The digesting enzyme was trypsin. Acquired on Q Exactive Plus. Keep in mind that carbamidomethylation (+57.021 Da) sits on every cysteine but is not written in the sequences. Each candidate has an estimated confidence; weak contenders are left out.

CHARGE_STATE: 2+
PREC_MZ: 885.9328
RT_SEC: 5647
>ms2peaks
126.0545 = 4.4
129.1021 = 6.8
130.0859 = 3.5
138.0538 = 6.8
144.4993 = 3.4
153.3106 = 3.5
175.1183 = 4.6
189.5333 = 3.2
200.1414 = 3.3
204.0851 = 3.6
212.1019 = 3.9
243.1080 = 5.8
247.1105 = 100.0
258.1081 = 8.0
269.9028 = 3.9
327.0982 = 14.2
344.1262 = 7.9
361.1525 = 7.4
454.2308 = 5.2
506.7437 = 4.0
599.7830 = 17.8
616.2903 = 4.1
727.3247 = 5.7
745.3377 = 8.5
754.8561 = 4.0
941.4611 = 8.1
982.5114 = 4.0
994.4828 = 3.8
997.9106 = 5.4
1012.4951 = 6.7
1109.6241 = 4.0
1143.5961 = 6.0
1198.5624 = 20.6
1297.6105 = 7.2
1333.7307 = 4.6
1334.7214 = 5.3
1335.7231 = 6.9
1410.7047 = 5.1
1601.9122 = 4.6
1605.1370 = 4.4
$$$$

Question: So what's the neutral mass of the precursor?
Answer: Subtract 1.00728 from the m/z and multiply the result by 2: 1769.851 Da.

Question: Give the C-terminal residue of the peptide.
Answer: Methionine, M.

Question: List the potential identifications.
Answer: EAGTKEEPVAADVINPM
ID confidence: secure

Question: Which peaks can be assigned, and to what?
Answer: 247.1105 [y2], 1198.5624 [b12], 599.7830 [b12^2], 745.3377 [b7], 941.4611 [b9], 258.1081 [b3], 344.1262 [y3-NH3], 361.1525 [y3], 1297.6105 [b13], 1012.4951 [b10], 727.3247 [b7-H2O], 454.2308 [int(PVAAD)], 1410.7047 [b14], 616.2903 [b6], 506.7437 [b10^2], 212.1019 [int(NP)], 994.4828 [b10-H2O]

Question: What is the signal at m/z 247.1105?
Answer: Peak m/z 247.1105 -> y2: the last 2 residues (PM), charge 1+.

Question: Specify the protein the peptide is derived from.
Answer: U4/U6.U5 tri-snRNP-associated protein 1 (Sart1, Q9Z315), residues 143 to 159.

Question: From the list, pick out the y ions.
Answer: y2 and y3.